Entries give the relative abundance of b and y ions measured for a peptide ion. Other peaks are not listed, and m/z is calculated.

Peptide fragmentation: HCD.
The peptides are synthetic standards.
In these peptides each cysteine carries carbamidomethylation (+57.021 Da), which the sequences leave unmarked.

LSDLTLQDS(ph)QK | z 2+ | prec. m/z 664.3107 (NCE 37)
147.113 59 y1
201.123 64 b2
275.171 20 y2
316.150 100 b3
557.197 12 y4
798.339 21 y6
1012.471 15 y8
1127.498 8 y9
1181.509 13 b10
1214.530 9 y10

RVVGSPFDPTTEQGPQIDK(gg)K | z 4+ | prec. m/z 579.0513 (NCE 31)
147.113 10 y1
250.153 2 b5²⁺
256.177 3 b2
298.679 5 b6²⁺
355.245 6 b3
389.251 30 y2
412.267 8 b4
421.740 13 y6²⁺
450.251 4 y7²⁺
499.299 100 b5
504.278 23 y3
514.280 2 y8²⁺
528.777 1 b10²⁺
578.801 31 y9²⁺
579.301 36 b11²⁺
617.362 20 y4
629.325 5 y10²⁺
643.822 1 b12²⁺
679.849 2 y11²⁺
728.376 27 y12²⁺
743.420 12 b7
745.420 7 y5
785.889 2 y13²⁺
842.473 12 y6
858.447 39 b8
899.495 20 y7
1027.553 4 y8
1156.596 4 y9
1157.595 2 b11

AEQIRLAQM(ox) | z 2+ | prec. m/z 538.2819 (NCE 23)
166.053 88 y1
201.087 46 b2
294.112 49 y2
329.146 45 b3
365.149 22 y3
391.730 3 b7²⁺
438.242 46 y7²⁺
442.230 10 b4
455.759 13 b8²⁺
478.233 18 y4
502.763 9 y8²⁺
598.331 31 b5
634.334 56 y5
711.415 30 b6
747.418 45 y6
782.452 86 b7
875.477 61 y7
910.510 100 b8

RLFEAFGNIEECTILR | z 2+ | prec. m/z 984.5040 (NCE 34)
175.119 100 y1
417.261 15 b3
546.303 30 b4
617.341 15 b5
662.365 20 y5
764.409 10 b6
791.408 15 y6
935.473 20 b8
1177.600 25 b10
1204.599 20 y10
1306.643 25 b11
1351.667 20 y11
1422.705 30 y12
1551.747 15 y13
1698.816 10 y14
1811.900 15 y15

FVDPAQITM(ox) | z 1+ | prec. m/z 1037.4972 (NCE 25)
166.053 3 y1
267.101 10 y2
362.171 6 b3
380.185 5 y3
459.224 2 b4
508.244 20 y4
530.261 7 b5
579.281 3 y5
658.320 58 b6
676.333 78 y6
771.404 100 b7
791.360 25 y7
872.451 24 b8

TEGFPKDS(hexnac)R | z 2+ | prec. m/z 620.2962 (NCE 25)
231.098 26 b2
288.119 32 b3
403.206 11 y5²⁺
435.187 14 b4
465.230 71 y2
476.740 4 y6²⁺
505.251 65 y7²⁺
569.772 5 y8²⁺
775.362 65 b7
805.405 100 y5
952.473 5 y6
1009.495 27 y7